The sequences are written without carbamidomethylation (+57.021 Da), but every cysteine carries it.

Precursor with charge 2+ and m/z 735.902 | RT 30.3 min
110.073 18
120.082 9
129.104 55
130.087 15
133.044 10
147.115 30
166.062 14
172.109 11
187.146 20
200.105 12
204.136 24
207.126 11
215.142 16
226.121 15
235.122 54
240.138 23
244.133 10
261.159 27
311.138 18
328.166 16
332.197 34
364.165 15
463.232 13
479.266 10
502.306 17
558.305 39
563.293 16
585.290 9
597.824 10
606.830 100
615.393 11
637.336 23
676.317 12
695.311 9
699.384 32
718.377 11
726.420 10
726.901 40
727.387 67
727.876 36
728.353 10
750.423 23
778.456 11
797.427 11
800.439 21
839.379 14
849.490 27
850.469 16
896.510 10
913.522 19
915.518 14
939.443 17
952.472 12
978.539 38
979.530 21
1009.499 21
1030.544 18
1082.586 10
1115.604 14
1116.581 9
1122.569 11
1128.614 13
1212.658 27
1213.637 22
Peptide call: QAQIDHYLGLANK (99%)
PTMs: none
Calculated mass: 1469.7627 Da
Bond coverage: 10 of 12
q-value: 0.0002
Protein: Reticulon-4 (RTN4, Q9NQC3)
Species: Homo sapiens
Measured neutral mass: 1469.789 Da
Specificity: one end was not made by the enzyme
Order taken from the database: Q1-A2, G9-L10
Identified fragments:
- 110.073: imm. H
- 129.104: y1-18
- 130.087: y1-17
- 147.115: y1
- 172.109: a2
- 200.105: b2
- 244.133: y2-17
- 261.159: y2
- 311.138: b3-17
- 328.166: b3
- 332.197: y3
- 502.306: y5
- 615.393: y6
- 676.317: b6-17
- 727.387: precursor-17^2
- 778.456: y7
- 839.379: b7-17
- 915.518: y8
- 952.472: b8-17
- 1030.544: y9
- 1122.569: b10-17

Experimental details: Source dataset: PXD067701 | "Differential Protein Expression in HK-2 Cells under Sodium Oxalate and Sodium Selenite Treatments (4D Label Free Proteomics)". Species of origin: Homo sapiens. Proteins were cut into peptides with trypsin. Peptides were fragmented with HCD and the spectra were recorded on Q Exactive.